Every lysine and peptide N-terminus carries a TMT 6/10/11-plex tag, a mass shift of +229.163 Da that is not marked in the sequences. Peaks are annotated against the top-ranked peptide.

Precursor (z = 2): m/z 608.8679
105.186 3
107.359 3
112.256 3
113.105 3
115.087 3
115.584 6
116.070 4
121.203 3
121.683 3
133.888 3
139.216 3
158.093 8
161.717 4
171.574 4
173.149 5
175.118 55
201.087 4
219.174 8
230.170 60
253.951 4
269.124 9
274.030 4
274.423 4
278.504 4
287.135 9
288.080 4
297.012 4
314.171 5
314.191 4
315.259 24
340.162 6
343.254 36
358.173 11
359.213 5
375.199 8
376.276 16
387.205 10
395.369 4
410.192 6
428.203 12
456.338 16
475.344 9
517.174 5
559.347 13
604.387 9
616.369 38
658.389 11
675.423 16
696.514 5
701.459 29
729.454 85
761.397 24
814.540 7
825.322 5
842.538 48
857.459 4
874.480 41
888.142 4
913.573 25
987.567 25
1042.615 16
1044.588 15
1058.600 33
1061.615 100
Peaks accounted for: b5 (729.45) | whole tag (230.17) | y1 (175.12) | b6 (842.54) | y8 (874.48) | b1 (343.25) | a5 (701.46) | b7 (913.57) | a1 (315.26) | b8 (1042.62) | y3-NH3 (358.17) | MALA internal (387.21) | y2-NH3 (287.14) | y1-NH3 (158.09) | y3 (375.20) | a6 (814.54) | LAE internal (314.17) | y8-NH3 (857.46)
Top candidate: LMALALAER
Estimated confidence: 0.85
Explained intensity: 50%; Cleavages seen: 5 of 8; Measured neutral mass: 1215.721 Da

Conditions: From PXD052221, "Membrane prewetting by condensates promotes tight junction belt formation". Species: Canis lupus familiaris. Sample details: strain: MDCK-II. Digested with trypsin. MS used: Orbitrap Fusion Lumos.